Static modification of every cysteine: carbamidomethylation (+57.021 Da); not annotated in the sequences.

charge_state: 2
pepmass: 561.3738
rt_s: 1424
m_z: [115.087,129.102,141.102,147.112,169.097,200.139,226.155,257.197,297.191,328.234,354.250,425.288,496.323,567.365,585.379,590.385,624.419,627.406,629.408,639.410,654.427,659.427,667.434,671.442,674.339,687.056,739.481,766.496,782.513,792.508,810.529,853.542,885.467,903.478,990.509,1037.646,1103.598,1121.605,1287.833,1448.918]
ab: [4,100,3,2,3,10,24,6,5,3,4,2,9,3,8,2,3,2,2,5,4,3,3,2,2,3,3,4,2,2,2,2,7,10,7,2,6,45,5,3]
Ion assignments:
- y1, 115.09
Proposed sequence: KVPTLKLNIP-(-0.98) (45%)
Neutral mass: 1120.733 Da

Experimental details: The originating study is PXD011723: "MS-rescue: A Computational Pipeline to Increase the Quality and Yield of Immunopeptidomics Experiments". Derived from Homo sapiens. The analysis was done without digesting the sample with a protease. The instrument used was Orbitrap Fusion Lumos.